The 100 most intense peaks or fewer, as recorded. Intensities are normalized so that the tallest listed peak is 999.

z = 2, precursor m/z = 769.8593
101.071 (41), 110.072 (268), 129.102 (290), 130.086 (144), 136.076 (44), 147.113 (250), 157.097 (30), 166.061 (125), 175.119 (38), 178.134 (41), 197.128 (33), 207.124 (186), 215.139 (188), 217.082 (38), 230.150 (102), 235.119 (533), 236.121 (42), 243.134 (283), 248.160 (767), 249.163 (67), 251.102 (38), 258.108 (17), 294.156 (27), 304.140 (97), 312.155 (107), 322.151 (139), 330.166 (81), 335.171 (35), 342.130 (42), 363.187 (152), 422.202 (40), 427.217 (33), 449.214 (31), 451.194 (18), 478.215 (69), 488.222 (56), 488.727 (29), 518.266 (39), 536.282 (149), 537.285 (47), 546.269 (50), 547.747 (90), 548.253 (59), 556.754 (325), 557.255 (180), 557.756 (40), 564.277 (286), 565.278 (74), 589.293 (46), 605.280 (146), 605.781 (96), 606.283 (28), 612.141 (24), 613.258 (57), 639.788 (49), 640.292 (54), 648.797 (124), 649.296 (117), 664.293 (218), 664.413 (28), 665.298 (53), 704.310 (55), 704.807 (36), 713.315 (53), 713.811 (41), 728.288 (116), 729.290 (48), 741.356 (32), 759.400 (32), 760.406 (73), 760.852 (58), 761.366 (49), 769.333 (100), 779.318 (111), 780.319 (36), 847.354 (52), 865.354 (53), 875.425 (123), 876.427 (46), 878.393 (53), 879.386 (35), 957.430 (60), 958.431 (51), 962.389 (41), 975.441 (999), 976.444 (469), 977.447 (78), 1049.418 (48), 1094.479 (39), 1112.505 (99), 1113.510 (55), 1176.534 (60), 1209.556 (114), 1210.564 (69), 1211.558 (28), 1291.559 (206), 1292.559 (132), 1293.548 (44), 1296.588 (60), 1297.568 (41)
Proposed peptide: IESPHPVDWDDTK
P(correct): 99%
Modified residues: none | Error: -0.5 ppm | Matched intensity: 88% | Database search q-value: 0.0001 | Source protein: ATP-dependent DNA/RNA helicase DHX36 (Dhx36, Q8VHK9) | Position in protein: 954-966 | Protein's organism: Mus musculus | Observed mass: 1537.704 Da | Order not shown by the fragments: none
Labelled peaks: y8 = 975.441, y2 = 248.160, internal PH = 235.119, y8+i = 976.444, y9²⁺ = 556.754, y1-H2O = 129.102, b5 = 564.277, b2 = 243.134, H immonium = 110.072, y1 = 147.113, y5 = 664.293, b11 = 1291.559, a2 = 215.139, internal PH-CO = 207.124, y9²⁺+i = 557.255, y3 = 363.187, a5 = 536.282, y10²⁺ = 605.280, y1-NH3 = 130.086, internal SPH = 322.151, b11+i = 1292.559, y11²⁺ = 648.797, b8 = 875.425, y11²⁺+i = 649.296, internal PVDWDD = 728.288, y10 = 1209.556, y6 = 779.318, b3-H2O = 312.155, y2-H2O = 230.150, y9 = 1112.505, internal SPH-H2O = 304.140, y10²⁺+i = 605.781, y9-H2O²⁺ = 547.747, b3 = 330.166, y8+2i = 977.447, b5+i = 565.278, y4 = 478.215, y10+i = 1210.564, y2+i = 249.163, y8-H2O = 957.430, b10 = 1176.534, y11 = 1296.588, y9-H2O²⁺+i = 548.253, parent-H2O²⁺ = 760.852, internal PVDWD = 613.258, y8²⁺ = 488.222, y12-H2O²⁺ = 704.310, y9+i = 1113.510, y11-H2O²⁺+i = 640.292, y12²⁺ = 713.315, y7 = 878.393, y5+i = 665.298, y8-H2O+i = 958.431, b5-H2O = 546.269, y11-H2O²⁺ = 639.788, internal PVDWDD+i = 729.290, a5+i = 537.285, b8+i = 876.427, internal PH+i = 236.121, y12²⁺+i = 713.811, y9²⁺+2i = 557.756, y9-H2O = 1094.479, internal ES = 217.082, y6+i = 780.319, y12-H2O²⁺+i = 704.807, internal PV = 197.128, b4 = 427.217, internal HPVD = 449.214, y8²⁺+i = 488.727, y10+2i = 1211.558, y10²⁺+2i = 606.283, internal ESPH = 451.194

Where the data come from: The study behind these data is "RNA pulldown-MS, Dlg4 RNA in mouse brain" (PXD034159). The sample analysed here came from Mus musculus. Recorded for this sample: material: brain lysate; extract: RNA pulldown eluate (biotin elution). The proteins were cleaved with trypsin. Data acquired on Q Exactive HF.